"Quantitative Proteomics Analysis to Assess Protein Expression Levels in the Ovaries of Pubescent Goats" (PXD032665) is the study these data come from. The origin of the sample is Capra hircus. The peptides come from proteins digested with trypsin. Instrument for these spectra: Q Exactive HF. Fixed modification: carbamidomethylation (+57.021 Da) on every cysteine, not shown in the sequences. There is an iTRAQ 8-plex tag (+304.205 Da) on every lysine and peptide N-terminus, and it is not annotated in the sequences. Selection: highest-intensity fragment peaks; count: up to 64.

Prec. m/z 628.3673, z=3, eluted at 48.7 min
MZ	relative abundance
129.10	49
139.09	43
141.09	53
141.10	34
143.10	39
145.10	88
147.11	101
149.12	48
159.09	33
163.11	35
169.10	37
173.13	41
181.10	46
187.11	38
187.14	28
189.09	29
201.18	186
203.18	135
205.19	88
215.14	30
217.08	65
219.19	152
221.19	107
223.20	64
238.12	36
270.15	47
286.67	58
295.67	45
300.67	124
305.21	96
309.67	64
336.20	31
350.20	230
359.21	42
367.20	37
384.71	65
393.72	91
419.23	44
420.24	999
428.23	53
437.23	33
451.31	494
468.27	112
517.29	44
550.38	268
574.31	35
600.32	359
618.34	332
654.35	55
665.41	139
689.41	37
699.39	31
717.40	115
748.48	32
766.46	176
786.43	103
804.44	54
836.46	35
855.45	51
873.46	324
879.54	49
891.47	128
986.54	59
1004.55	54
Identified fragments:
169.10 int(VS-H2O)
187.11 int(VS)
189.09 int(TD-CO)
217.08 int(TD)
305.21 intact tag
420.24 b1
451.31 y1
517.29 b2
550.38 y2
600.32 b3-H2O
618.34 b3
665.41 y3
689.41 a4
699.39 b4-H2O
717.40 b4
766.46 y4
786.43 b5-H2O
804.44 b5
873.46 b6-H2O
879.54 y5
891.47 b6
986.54 b7-H2O
1004.55 b7
Candidate: DPTVSSLLTDVK
Match confidence: near certain, 99%
Modified residues: only the fixed ones
Formula: C69[13C]14H143N19[15N]2O27
Calculated monoisotopic mass: 1882.0873 Da
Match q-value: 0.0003
Observed mass: 1882.080 Da